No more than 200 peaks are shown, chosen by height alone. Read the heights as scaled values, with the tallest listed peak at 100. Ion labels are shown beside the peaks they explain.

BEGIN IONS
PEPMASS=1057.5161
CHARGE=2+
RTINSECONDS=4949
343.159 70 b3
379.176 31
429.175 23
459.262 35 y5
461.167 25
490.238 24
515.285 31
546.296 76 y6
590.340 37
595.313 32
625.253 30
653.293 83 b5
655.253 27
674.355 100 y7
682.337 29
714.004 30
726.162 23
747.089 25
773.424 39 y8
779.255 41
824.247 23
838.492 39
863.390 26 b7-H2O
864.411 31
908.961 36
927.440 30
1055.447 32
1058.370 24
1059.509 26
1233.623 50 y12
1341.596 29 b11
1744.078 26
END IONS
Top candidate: DVQFYVEVM[Oxidation]DVVQSLGGGR (confidence 0.90)
Modifications: oxidation on M9; Calculated monoisotopic mass: 2113.0150 Da; Precursor mass error: +1.2 ppm; Share of listed intensity explained: 43%; Bond coverage: 7 of 18; Order not fixed by the main ion series: D1-Q3, F4-Y5, V6-E7, V8-V11, L15-R19

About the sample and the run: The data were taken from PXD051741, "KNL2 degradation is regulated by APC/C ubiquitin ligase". Sample origin: Arabidopsis thaliana. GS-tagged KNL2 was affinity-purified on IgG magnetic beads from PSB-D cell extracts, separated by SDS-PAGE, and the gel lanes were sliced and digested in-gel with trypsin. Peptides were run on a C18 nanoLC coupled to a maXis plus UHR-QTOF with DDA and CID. The sample: extract: IgG bead affinity purification, in-gel tryptic digest. The digest was prepared with trypsin. Recorded on maXis.